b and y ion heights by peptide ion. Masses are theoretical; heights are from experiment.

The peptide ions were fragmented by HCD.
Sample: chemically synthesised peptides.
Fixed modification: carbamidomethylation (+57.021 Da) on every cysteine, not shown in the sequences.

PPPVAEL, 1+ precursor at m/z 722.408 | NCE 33
195.113	9	b2+
332.182	3	y3+
391.234	15	b4+
462.271	17	b5+
528.303	23	y5+
591.314	17	b6+
625.356	100	y6+

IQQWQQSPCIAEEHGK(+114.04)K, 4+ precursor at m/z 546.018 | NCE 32
147.113	30	y1+
242.150	27	b2+
370.208	31	b3+
389.251	12	y2+
428.212	23	y10+++
446.272	39	y3+
456.730	11	y7++
457.222	5	y11+++
513.272	11	y8++
556.288	17	b4+
583.331	18	y4+
593.288	25	y9++
641.814	100	y10++
684.346	15	b5+
685.330	27	y11++
712.374	11	y5+
812.405	7	b6+
841.416	15	y6+
912.453	35	y7+
1025.537	20	y8+
1185.568	6	y9+

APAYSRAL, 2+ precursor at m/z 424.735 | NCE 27
169.097	27	b2+
240.134	6	b3+
323.669	1	b6++
359.240	1	y3+
389.216	100	y7++
446.272	16	y4+
609.336	47	y5+
680.373	83	y6+
777.425	12	y7+

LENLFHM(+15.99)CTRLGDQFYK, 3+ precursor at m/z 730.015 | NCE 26
147.113	24	y1+
243.134	42	b2+
310.176	21	y2+
357.177	54	b3+
457.245	3	y3+
470.261	20	b4+
564.296	3	y9++
585.303	32	y4+
644.311	14	y10++
659.805	3	b10++
717.829	28	y11++
757.352	4	y6+
786.358	91	y12++
802.371	43	b13++
859.893	100	y13++
866.401	37	b14++
870.436	3	y7+
916.435	34	y14++
939.935	47	b15++
973.456	79	y15++
1021.467	22	b16++
1037.977	8	y16++